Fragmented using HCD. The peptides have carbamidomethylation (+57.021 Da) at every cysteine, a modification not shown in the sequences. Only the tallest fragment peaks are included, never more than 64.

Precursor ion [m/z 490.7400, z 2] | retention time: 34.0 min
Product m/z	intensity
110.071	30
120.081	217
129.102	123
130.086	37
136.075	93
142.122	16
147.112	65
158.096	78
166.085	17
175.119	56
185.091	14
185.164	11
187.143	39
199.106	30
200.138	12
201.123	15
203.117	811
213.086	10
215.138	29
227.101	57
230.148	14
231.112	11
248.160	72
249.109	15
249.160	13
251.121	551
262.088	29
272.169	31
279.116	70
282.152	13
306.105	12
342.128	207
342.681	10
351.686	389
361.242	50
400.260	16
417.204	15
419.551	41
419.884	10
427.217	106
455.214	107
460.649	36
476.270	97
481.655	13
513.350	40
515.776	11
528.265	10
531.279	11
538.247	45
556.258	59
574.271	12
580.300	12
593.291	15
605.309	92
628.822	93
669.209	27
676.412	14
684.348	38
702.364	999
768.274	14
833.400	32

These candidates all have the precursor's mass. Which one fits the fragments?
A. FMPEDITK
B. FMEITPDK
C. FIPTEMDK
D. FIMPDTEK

FMPEDITK (A). Matching the b and y ions to the spectrum gives 10 for A, 6 for B, 3 for C and 3 for D.

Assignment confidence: very high
Fragment annotation:
* 702.364 = y6
* 251.121 = a2
* 351.686 = y6²⁺
* 120.081 = Imm-F
* 342.128 = internal PED
* 129.102 = y1-H2O
* 455.214 = internal PEDI
* 476.270 = y4
* 605.309 = y5
* 248.160 = y2
* 279.116 = b2
* 147.112 = y1
* 556.258 = internal PEDIT
* 227.101 = internal PE
* 361.242 = y3
* 187.143 = internal IT-CO
* 684.348 = y6-H2O
* 130.086 = y1-NH3
* 833.400 = y7
* 199.106 = internal PE-CO
* 215.138 = internal IT
* 417.204 = y7²⁺
* 230.148 = y2-H2O
* 342.681 = y6-H2O²⁺